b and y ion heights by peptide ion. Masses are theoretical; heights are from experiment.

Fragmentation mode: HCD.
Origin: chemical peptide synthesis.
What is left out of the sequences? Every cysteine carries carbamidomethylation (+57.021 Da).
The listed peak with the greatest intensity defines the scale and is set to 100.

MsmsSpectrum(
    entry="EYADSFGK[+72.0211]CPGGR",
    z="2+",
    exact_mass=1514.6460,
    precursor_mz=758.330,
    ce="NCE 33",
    mz=[386.215,803.383,175.119,293.113,232.140,364.150,289.162],
    intensity=[100,27,26,22,10,5,3],
    assignment=["y4","y7","y1","b2","y2","b3","y3"]
)

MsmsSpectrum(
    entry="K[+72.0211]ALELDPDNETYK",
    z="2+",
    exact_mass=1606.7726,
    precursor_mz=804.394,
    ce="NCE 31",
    mz=[866.389,272.160,385.245,1094.500,514.287,981.416,1336.627,1223.543,654.309,742.398,147.113,411.224,1407.664,769.336,540.266,310.176,627.371,704.336,668.817,433.698,385.172,1298.611,599.285,1197.563],
    intensity=[100,84,83,28,27,25,22,17,16,9,9,8,7,6,6,6,4,1,1,1,1,1,1,1],
    assignment=["y7","b2","b3","y9","b4","y8","y11","y10","y5","b6","y1","y3","y12","y6","y4","y2","b5","y12^2","y11^2","y7^2","y6^2","b11","b10^2","b10"]
)

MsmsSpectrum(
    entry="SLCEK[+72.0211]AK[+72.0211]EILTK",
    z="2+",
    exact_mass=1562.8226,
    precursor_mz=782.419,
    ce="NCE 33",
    mz=[874.524,1074.641,248.160,803.487,361.245,1203.683,603.371,474.329,147.113,201.123,537.824],
    intensity=[100,67,61,59,58,45,33,32,30,30,7],
    assignment=["y7","y8","y2","y6","y3","y9","y5","y4","y1","b2","y8^2"]
)

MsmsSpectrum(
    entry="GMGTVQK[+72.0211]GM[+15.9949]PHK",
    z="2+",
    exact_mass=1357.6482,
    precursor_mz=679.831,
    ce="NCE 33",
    mz=[381.224,585.281,785.397,913.456,1012.524,189.069,1170.594,347.138,246.091,147.113,585.800,284.172,506.766,528.260,446.207,457.232,557.290,774.381,1113.572,651.321],
    intensity=[100,95,67,61,41,36,29,27,20,17,16,15,11,9,6,5,5,5,5,4],
    assignment=["y3","y5","y6","y7","y8","b2","y10","b4","b3","y1","y10^2","y2","y8^2","y4","b5","y7^2","y9^2","b7","y9","y11^2"]
)